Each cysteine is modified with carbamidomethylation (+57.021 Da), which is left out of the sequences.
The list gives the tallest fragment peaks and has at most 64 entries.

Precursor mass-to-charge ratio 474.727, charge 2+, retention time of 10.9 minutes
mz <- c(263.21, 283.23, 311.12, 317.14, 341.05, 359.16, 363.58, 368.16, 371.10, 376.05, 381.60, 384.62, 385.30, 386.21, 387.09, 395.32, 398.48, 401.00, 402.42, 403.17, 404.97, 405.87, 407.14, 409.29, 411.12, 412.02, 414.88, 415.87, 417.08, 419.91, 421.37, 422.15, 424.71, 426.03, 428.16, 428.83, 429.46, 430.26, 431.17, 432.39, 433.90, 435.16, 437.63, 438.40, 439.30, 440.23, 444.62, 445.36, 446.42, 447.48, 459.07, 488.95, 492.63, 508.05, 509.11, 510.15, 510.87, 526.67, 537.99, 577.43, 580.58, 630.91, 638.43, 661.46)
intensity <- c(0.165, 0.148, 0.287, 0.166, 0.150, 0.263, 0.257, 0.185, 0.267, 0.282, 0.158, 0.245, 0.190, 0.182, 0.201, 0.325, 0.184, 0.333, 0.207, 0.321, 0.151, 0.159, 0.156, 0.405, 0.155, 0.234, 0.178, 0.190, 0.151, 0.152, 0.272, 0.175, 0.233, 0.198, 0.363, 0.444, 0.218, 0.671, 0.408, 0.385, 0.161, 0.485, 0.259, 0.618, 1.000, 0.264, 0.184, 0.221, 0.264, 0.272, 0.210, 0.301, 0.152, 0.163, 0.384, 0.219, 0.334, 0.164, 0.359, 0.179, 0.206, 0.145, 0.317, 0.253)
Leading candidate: FYEQFSK
Probability: 60%
Measured neutral mass: 947.439 Da
Ions assigned: a2 at 283.23 | b2 at 311.12 | y4 at 509.11 | y5 at 638.43

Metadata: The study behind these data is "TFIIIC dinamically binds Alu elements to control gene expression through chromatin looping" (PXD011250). The origin of the sample is Homo sapiens. Conditions of this sample: extract: chromatin immunoprecipitation, on-bead tryptic digest. Proteins were subjected to digestion with trypsin. Data were collected with CID fragmentation on LTQ Orbitrap Velos. Low-resolution MS/MS; allow 0.5 m/z on fragment masses.